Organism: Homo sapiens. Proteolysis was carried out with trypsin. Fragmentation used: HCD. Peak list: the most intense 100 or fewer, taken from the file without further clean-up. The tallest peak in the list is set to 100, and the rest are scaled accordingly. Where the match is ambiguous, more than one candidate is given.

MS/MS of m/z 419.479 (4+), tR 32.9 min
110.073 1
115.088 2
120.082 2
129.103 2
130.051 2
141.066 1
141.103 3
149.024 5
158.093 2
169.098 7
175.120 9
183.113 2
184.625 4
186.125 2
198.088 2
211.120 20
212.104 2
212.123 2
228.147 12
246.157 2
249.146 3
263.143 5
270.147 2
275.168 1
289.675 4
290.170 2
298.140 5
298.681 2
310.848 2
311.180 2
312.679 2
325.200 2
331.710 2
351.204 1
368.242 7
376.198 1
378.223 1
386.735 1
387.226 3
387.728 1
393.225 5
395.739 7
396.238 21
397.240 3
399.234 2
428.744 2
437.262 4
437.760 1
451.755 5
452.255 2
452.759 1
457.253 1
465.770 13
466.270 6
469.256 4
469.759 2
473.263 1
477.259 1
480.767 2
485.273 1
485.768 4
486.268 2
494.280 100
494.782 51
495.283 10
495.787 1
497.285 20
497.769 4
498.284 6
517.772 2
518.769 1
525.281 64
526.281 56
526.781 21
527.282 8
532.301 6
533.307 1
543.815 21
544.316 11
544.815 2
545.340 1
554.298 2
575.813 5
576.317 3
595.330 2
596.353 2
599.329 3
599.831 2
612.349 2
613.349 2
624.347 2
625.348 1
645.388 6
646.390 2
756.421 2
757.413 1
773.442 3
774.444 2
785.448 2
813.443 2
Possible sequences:
* ARPAEVGGM(ox)QLRFAR	confident, 99%
Formula: C71H119N25O20S | Calculated monoisotopic mass: 1673.8784 Da | Matched intensity: 46% | Bond coverage: 13 of 14 | Precursor neutral mass: 1673.887 Da
Fragment matches: [(175.120, "y1+"), (246.157, "y2+"), (393.225, "y3+"), (275.168, "y4++"), (331.710, "y5++"), (395.739, "y6++"), (469.256, "y7++"), (497.769, "y8++"), (575.813, "y10++"), (228.147, "b2+"), (325.200, "b3+"), (396.238, "b4+"), (525.281, "b5+"), (263.143, "b5++"), (624.347, "b6+"), (312.679, "b6++"), (158.093, "y1-NH3+"), (376.198, "y3-NH3+"), (532.301, "y4-NH3+"), (645.388, "y5-NH3+"), (773.442, "y6-NH3+"), (387.226, "y6-NH3++"), (465.770, "y8-CH4SO++"), (543.815, "y10-CH4SO++"), (211.120, "b2-NH3+"), (378.223, "b4-H2O+"), (368.242, "a4+"), (497.285, "a5+"), (596.353, "a6+"), (141.103, "int PA-CO"), (169.098, "int PA"), (298.140, "int PAE"), (120.082, "immonium F"), (212.123, "b2-NH3+ M+1"), (387.728, "y6-NH3++ M+1"), (397.240, "b4+ M+1"), (466.270, "y8-CH4SO++ M+1"), (469.759, "y7++ M+1"), (533.307, "y4-NH3+ M+1"), (544.316, "y10-CH4SO++ M+1"), (544.815, "y10-CH4SO++ M+2"), (576.317, "y10++ M+1"), (625.348, "b6+ M+1"), (646.390, "y5-NH3+ M+1"), (774.444, "y6-NH3+ M+1")]